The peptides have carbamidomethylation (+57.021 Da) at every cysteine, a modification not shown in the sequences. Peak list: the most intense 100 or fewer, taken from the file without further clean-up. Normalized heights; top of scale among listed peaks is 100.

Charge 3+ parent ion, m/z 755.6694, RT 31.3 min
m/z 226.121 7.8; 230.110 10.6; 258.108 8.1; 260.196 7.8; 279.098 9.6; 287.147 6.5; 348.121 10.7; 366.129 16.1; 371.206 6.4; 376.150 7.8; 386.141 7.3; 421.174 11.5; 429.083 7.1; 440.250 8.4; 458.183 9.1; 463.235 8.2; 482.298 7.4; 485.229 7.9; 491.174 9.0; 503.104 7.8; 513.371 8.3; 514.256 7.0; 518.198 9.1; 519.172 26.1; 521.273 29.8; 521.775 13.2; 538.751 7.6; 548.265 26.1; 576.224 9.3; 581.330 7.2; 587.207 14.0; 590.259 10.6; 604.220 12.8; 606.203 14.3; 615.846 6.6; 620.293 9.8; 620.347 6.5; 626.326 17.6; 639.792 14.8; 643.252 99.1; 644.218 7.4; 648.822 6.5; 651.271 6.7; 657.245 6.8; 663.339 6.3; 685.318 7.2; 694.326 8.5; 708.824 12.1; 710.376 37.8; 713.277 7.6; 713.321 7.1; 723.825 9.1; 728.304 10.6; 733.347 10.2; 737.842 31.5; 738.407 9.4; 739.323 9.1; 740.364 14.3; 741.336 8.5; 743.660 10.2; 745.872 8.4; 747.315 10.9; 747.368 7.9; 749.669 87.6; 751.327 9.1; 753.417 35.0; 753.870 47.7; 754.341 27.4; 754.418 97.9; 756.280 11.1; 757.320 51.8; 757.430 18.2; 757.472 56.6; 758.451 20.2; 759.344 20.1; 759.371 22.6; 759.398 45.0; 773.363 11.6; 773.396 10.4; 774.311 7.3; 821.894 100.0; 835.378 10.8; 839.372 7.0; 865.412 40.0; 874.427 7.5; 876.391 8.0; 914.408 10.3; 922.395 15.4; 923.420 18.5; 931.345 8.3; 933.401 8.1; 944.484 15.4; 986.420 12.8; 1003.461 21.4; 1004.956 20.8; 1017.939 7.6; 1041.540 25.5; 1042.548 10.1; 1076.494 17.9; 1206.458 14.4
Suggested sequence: QEYDSPASGDSSPPHSSFIEK (prob. 0.99)
Error: -0.2 ppm; Measured neutral mass: 2263.986 Da
Peaks accounted for: y6 = 710.376 | y8 = 944.484 | y9 = 1041.540 | y9^2+ = 521.273 | y13^2+ = 694.326 | y14^2+ = 737.842 | y15^2+ = 773.363 | y16^2+ = 821.894 | y17^2+ = 865.412 | b2 = 258.108 | b3 = 421.174 | y13-H2O^2+ = 685.318 | y18-NH3^2+ = 914.408 | b4-H2O = 518.198 | b4-NH3 = 519.172 | b5-NH3 = 606.203 | b12-H2O = 1206.458 | b19-H2O^2+ = 986.420 | a2 = 230.110 | p-H2O^3+ = 749.669 | internal-YDS-H2O = 348.121 | internal-YDS = 366.129 | y9^2+ iso1 = 521.775 | y9 iso1 = 1042.548

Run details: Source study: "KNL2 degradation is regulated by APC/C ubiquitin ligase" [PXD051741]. Sample source (organism): Arabidopsis thaliana. Conditions of this sample: extract: IgG bead affinity purification, in-gel tryptic digest. The peptides result from digestion with trypsin. Acquired on maXis.